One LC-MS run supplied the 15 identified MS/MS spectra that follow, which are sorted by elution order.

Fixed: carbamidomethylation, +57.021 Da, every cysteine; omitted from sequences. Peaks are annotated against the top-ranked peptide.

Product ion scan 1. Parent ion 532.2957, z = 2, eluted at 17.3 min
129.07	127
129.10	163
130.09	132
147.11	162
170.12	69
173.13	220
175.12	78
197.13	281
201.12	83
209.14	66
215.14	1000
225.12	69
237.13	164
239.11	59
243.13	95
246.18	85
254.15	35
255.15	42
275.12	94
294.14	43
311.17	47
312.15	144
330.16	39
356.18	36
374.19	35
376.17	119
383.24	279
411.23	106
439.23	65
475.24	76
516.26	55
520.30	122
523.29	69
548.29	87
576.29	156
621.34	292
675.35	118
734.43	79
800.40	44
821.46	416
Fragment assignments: y1-H2O = 129.10, y1-NH3 = 130.09, y1 = 147.11, internal IS-CO = 173.13, internal IS = 201.12, internal HV-CO = 209.14, a2 = 215.14, b2-H2O = 225.12, internal HV = 237.13, internal TH = 239.11, b2 = 243.13, y2 = 246.18, internal HH = 275.12, y5^2 = 311.17, b3-H2O = 312.15, b3 = 330.16, internal HHV = 374.19, internal THH = 376.17, y3 = 383.24, y7^2 = 411.23, internal SITH = 439.23, internal THHV = 475.24, y4 = 520.30, precursor-H2O^2 = 523.29, y5 = 621.34, y6 = 734.43, b7-H2O = 800.40, y7 = 821.46
Rank 1: EISITHHVK
Confidence: 0.99
Monoisotopic mass: 1062.5822 Da | Source protein: Ribosomal protein S6 kinase alpha-1 (Rps6ka1, P18653) | Taxon: Mus musculus | Measured neutral mass: 1062.577 Da

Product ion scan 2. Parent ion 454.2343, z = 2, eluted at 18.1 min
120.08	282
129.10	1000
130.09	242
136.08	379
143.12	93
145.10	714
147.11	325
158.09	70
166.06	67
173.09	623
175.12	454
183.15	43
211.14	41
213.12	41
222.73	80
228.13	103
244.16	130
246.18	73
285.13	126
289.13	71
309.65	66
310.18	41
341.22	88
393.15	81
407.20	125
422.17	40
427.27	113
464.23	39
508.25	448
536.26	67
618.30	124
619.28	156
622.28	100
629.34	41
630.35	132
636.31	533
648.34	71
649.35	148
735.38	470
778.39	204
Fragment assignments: a2 = 145.10, y1-NH3 = 158.09, b2 = 173.09, y1 = 175.12, internal VQ = 228.13, a3 = 244.16, y2-NH3 = 289.13, y5-H2O^2 = 309.65, y3 = 407.20, y4 = 508.25, y5-H2O = 618.30, y5-NH3 = 619.28, y5 = 636.31, y6 = 735.38
Rank 1: TAVQTTMR
Confidence: 0.99
Monoisotopic mass: 906.4593 Da | Source protein: Ubiquitin-associated domain-containing protein 1 (Ubac1, Q8VDI7) | Taxon: Mus musculus | Measured neutral mass: 906.454 Da

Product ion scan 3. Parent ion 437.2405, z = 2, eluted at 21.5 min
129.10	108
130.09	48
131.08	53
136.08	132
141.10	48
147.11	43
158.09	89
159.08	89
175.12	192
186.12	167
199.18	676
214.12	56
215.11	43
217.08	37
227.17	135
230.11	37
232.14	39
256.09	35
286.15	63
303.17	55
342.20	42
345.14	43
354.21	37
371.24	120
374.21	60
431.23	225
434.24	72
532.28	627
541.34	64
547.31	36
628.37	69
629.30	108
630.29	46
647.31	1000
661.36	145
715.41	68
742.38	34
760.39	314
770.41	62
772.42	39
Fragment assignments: a2 = 131.08, y1-NH3 = 158.09, b2 = 159.08, y1 = 175.12, y3-NH3 = 354.21, y3 = 371.24, y5 = 541.34, y6 = 628.37, y7 = 715.41, y8 = 772.42
Rank 1: TGSSGIPVR
Confidence: 0.98
Monoisotopic mass: 872.4716 Da | Source protein: Piwi-like protein 4 (Piwil4, Q8CGT6) | Taxon: Mus musculus | Measured neutral mass: 872.466 Da

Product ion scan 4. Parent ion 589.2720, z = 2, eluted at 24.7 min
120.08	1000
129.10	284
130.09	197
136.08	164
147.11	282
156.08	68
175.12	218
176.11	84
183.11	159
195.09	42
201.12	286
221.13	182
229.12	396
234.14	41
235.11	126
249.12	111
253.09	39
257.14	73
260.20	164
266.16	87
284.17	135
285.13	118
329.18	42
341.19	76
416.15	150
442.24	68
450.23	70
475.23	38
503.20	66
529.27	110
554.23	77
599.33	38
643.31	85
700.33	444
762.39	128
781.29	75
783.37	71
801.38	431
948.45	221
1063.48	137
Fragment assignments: y1-H2O = 129.10, y1-NH3 = 130.09, immonium Y = 136.08, y1 = 147.11, y2 = 260.20, b3 = 416.15, y7^2 = 450.23, y5 = 599.33, y6 = 762.39, b6 = 781.29
Rank 1: YDHYMAHLK
Confidence: 0.99
Monoisotopic mass: 1176.5386 Da | Source protein: RE1-silencing transcription factor (Rest, Q8VIG1) | Taxon: Mus musculus | Measured neutral mass: 1176.529 Da

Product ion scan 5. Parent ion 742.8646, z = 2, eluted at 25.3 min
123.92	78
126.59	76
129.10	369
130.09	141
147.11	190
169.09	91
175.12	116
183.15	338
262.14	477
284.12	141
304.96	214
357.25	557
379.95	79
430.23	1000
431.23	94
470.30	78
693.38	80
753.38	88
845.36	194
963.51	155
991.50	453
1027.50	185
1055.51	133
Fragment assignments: y1-H2O = 129.10, y1-NH3 = 130.09, y1 = 147.11, internal PA = 169.09, y2 = 262.14, internal PAD = 284.12, y4 = 430.23, b8-CH4SO = 991.50, a8 = 1027.50, b8 = 1055.51
Rank 1: RHEQFM[+15.9949]PIPADK
Confidence: 0.90
Monoisotopic mass: 1483.7242 Da | Source protein: Protein PRRC2C (Prrc2c, Q3TLH4) | Taxon: Mus musculus | Measured neutral mass: 1483.715 Da

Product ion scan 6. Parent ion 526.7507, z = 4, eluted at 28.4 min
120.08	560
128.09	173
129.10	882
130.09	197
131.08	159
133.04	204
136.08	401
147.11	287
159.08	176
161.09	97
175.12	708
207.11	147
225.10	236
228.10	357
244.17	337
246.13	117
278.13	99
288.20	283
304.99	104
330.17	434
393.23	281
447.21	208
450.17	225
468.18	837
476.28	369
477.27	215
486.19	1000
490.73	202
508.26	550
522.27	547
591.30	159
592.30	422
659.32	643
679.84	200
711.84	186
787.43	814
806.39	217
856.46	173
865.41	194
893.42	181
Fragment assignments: y1 = 175.12, b2 = 225.10, b5-H2O = 468.18, y4 = 476.28, b5 = 486.19, y5 = 591.30, y12-H2O^2 = 659.32, y13-CH4SO^2 = 679.84, y13^2 = 711.84, y7 = 787.43
Rank 1: HSSSSPVSGTM[+15.9949]DKPVDLSTR
Confidence: 0.90
Monoisotopic mass: 2102.9902 Da | Source protein: E3 SUMO-protein ligase RanBP2 (Ranbp2, Q9ERU9) | Taxon: Mus musculus | Measured neutral mass: 2102.974 Da

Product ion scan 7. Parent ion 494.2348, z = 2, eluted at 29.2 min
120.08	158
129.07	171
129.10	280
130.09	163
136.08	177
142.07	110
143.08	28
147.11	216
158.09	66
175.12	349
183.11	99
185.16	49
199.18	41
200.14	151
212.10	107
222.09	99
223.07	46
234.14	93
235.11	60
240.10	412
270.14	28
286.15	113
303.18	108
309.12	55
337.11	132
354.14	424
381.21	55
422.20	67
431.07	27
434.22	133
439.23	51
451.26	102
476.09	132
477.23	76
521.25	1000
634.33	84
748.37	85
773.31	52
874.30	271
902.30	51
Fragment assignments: y1-NH3 = 158.09, y1 = 175.12, a2 = 212.10, b2-H2O = 222.09, b2-NH3 = 223.07, b2 = 240.10, y2-NH3 = 286.15, y2 = 303.18, b3-NH3 = 337.11, b3 = 354.14, y3 = 434.22, y4 = 521.25, y5 = 634.33, y6 = 748.37
Rank 1: [-17.0265]-QQNISMQR
Confidence: 0.99
Monoisotopic mass: 986.4604 Da | Source protein: Pericentriolar material 1 protein (Pcm1, Q9R0L6) | Taxon: Mus musculus | Measured neutral mass: 986.455 Da

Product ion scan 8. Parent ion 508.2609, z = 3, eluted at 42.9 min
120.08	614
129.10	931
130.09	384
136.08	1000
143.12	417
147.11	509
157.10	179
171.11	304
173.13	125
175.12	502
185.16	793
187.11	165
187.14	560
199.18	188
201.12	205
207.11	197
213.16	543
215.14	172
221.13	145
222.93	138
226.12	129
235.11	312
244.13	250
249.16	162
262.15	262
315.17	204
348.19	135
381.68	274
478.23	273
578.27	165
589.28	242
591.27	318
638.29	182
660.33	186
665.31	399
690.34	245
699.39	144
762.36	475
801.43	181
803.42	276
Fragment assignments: y1-H2O = 129.10, y1-NH3 = 130.09, immonium Y = 136.08, y1 = 147.11, b3-H2O = 226.12, b3 = 244.13, b4 = 315.17, internal AYI = 348.19, y8^2 = 381.68, b5 = 478.23, y6 = 578.27, y7 = 665.31, y8 = 762.36
Rank 1: SGVAYIVAPSGSTADK
Confidence: 0.90
Monoisotopic mass: 1521.7675 Da | Source protein: Bifunctional purine biosynthesis protein ATIC (Atic, Q9CWJ9) | Taxon: Mus musculus | Measured neutral mass: 1521.761 Da

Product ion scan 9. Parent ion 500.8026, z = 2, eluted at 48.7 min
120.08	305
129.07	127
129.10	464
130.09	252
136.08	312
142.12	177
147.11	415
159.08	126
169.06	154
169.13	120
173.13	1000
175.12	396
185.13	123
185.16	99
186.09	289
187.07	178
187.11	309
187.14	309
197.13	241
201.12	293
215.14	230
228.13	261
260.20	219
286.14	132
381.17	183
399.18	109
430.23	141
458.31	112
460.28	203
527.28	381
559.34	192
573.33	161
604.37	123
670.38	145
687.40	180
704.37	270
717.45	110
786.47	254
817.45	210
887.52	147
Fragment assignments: y1-H2O = 129.10, y1-NH3 = 130.09, y1 = 147.11, a2 = 187.14, b2-H2O = 197.13, b2 = 215.14, y2 = 260.20, y4 = 460.28, y5 = 559.34, y6-NH3 = 670.38, y6 = 687.40, y7 = 786.47, y8 = 887.52
Rank 1: LTVQVAELK
Confidence: 0.99
Monoisotopic mass: 999.5964 Da | Source protein: Centriole and centriolar satellite protein OFD1 (Ofd1, Q80Z25) | Taxon: Mus musculus | Measured neutral mass: 999.591 Da

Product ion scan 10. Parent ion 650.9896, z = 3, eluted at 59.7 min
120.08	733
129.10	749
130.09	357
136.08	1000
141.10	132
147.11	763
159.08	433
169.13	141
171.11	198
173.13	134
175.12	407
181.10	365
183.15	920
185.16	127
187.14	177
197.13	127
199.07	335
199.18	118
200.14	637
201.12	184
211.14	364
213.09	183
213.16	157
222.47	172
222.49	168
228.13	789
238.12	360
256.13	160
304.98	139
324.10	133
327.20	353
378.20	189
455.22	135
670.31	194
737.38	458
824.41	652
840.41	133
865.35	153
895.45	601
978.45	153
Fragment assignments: immonium F = 120.08, y1-H2O = 129.10, y1-NH3 = 130.09, y1 = 147.11, b2 = 159.08, a3 = 228.13, b3-H2O = 238.12, b3 = 256.13, y7 = 737.38, y8 = 824.41, y9 = 895.45
Rank 1: GTPIPDSSSTLASGEFTGVK
Confidence: 0.90
Monoisotopic mass: 1949.9582 Da | Source protein: Epidermal growth factor receptor substrate 15-like 1 (Eps15l1, Q60902) | Taxon: Mus musculus | Measured neutral mass: 1949.947 Da

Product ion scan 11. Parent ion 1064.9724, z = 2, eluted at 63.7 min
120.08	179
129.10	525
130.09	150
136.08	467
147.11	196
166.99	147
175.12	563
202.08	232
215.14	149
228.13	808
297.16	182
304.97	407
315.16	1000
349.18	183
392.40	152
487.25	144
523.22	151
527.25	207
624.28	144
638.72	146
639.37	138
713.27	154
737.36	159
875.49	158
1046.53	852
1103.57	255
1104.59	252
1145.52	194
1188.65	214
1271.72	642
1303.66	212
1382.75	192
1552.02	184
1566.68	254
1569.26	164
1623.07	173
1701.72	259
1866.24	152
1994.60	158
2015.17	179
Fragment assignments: y1 = 175.12, b2 = 202.08, b3-H2O = 297.16, b3 = 315.16, y3 = 349.18, y6 = 624.28, y7 = 737.36, y16-CH4SO = 1566.68, y17 = 1701.72
Rank 1: NSLLAGGDDDTM[+15.9949]SVISGMSSR
Confidence: 0.90
Monoisotopic mass: 2127.9412 Da | Source protein: Cohesin subunit SA-2 (Stag2, O35638) | Taxon: Mus musculus | Measured neutral mass: 2127.930 Da

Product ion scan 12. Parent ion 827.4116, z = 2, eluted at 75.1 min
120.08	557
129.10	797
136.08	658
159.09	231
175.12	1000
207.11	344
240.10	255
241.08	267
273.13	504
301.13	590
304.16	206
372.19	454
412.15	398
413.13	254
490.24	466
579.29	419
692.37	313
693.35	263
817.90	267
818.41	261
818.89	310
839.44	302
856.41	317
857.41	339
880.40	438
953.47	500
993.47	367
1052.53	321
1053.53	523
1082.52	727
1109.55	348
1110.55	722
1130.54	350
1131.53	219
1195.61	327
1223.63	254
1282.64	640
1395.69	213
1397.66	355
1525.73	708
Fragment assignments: immonium F = 120.08, y1 = 175.12, y2 = 304.16, b4 = 372.19, y4 = 579.29, y5 = 692.37, precursor-H2O^2 = 818.41, precursor-NH3^2 = 818.89, y6 = 839.44, y7 = 953.47, y8 = 1082.52, y9 = 1195.61, y10 = 1282.64, y11 = 1397.66, y13 = 1525.73
Rank 1: KGADSLENFLFQER
Confidence: 0.99
Monoisotopic mass: 1652.8158 Da | Source protein: ATP-dependent RNA helicase DDX3Y (Ddx3y, Q62095) | Taxon: Mus musculus | Measured neutral mass: 1652.809 Da

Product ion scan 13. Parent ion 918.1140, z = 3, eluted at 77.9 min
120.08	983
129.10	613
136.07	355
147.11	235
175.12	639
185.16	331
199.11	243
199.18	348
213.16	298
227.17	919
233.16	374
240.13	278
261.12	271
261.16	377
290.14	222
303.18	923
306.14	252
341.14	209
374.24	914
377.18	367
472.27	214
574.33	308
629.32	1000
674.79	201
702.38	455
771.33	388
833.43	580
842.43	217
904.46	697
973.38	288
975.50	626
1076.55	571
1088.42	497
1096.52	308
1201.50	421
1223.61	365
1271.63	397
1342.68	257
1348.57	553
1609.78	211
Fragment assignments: immonium F = 120.08, y1 = 175.12, a2 = 185.16, b2 = 213.16, internal QFT = 377.18, y5 = 574.33, y6 = 702.38, y7 = 833.43, y8 = 904.46, y9 = 975.50, y10 = 1076.55, y11 = 1223.61
Rank 1: LVASLQDSSLEEEQFTAAMQTQGLR
Confidence: 0.90
Monoisotopic mass: 2751.3385 Da | Source protein: GRB10-interacting GYF protein 1 (Gigyf1, Q99MR1) | Taxon: Mus musculus | Measured neutral mass: 2751.320 Da

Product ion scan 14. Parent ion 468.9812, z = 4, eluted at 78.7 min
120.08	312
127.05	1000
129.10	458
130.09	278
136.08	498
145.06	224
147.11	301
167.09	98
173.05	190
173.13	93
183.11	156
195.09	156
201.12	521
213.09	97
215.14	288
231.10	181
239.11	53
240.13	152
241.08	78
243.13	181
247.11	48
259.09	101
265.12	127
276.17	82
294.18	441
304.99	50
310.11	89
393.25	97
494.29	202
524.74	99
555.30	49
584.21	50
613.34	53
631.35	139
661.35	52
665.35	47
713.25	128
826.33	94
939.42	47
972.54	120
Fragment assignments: immonium F = 120.08, y1-H2O = 129.10, y1-NH3 = 130.09, immonium Y = 136.08, a2 = 145.06, y1 = 147.11, b2 = 173.05, y2-H2O = 276.17, y2 = 294.18, internal GHD = 310.11, y3 = 393.25, y4 = 494.29, y9^2 = 555.30, y5-H2O = 613.34, y5 = 631.35, y11^2 = 665.35, y8 = 972.54
Rank 1: GDLEEYGHDLLHTVFK
Confidence: 0.99
Monoisotopic mass: 1871.9054 Da | Source protein: Nicotinamide phosphoribosyltransferase (Nampt, Q99KQ4) | Taxon: Mus musculus | Measured neutral mass: 1871.896 Da

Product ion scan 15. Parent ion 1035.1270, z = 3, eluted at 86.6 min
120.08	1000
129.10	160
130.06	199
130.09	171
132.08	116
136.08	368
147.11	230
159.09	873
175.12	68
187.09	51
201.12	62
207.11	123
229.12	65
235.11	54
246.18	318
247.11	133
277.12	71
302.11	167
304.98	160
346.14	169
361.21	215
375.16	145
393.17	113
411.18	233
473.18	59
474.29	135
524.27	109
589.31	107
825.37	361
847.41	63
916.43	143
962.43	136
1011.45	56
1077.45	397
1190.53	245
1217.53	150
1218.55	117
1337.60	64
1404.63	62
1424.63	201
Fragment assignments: immonium F = 120.08, y1-H2O = 129.10, y1-NH3 = 130.09, immonium Y = 136.08, y1 = 147.11, immonium W = 159.09, internal DL-CO = 201.12, internal SF-CO = 207.11, internal DL = 229.12, internal SF = 235.11, y2 = 246.18, b2-H2O = 247.11, internal FE = 277.12, internal WD = 302.11, y3 = 361.21, b3-H2O = 375.16, b3 = 393.17, internal PPTD = 411.18, internal LDDE = 473.18, y4 = 474.29, internal PPTDL = 524.27, y5 = 589.31, y7 = 847.41, b8 = 916.43, y8 = 962.43, y9 = 1077.45, y10 = 1190.53, b10 = 1217.53, y11 = 1337.60, y12 = 1424.63
Rank 1: YTQPPTDLWDWFESFLDDEEDLDVK
Confidence: 0.99
Monoisotopic mass: 3102.3658 Da | Source protein: Pre-mRNA-splicing factor 38B (Prpf38b, Q80SY5) | Taxon: Mus musculus | Measured neutral mass: 3102.359 Da

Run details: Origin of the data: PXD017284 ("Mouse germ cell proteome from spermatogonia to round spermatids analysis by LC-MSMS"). The sample analysed here came from Mus musculus. Sample details: material: male germ cells; fraction: fraction 2. Enzyme used for proteolysis: trypsin. The instrument was Q Exactive HF, and the fragmentation method was HCD.